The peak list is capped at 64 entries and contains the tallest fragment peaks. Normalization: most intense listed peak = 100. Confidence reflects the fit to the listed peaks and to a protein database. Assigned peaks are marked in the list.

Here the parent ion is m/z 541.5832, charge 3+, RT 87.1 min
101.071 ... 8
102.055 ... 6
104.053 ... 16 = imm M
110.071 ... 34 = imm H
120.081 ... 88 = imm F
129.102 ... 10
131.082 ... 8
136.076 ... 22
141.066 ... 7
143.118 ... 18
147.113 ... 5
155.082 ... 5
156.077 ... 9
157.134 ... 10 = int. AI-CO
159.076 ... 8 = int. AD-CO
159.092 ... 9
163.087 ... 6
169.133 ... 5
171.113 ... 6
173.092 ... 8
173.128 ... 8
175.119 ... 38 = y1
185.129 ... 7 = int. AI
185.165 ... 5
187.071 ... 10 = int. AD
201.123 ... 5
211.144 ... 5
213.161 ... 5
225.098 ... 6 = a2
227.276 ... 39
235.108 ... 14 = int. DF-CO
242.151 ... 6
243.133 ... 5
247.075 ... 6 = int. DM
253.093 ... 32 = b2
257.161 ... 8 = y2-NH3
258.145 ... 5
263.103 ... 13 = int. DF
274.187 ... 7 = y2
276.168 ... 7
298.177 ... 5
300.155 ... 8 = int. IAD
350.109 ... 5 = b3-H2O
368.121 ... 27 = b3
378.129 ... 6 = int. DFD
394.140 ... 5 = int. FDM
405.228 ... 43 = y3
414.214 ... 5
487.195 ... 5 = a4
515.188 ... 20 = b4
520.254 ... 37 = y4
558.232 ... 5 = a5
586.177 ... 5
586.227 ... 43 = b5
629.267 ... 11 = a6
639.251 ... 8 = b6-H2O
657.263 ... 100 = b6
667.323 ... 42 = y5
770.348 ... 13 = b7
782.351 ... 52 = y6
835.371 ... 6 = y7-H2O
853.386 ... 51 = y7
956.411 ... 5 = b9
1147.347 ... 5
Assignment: DHDFAAIADFDMVR
Confidence: firm, 99%
PTMs: none; Molecular formula: C71H103N19O23S; Calculated monoisotopic mass: 1621.7195 Da; Error: +5.1 ppm; Intensity explained: 76%; Cleavages seen: 12 of 13; Measured neutral mass: 1621.728 Da

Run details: The proteins had been digested by trypsin. Tandem mass spectra were obtained by HCD.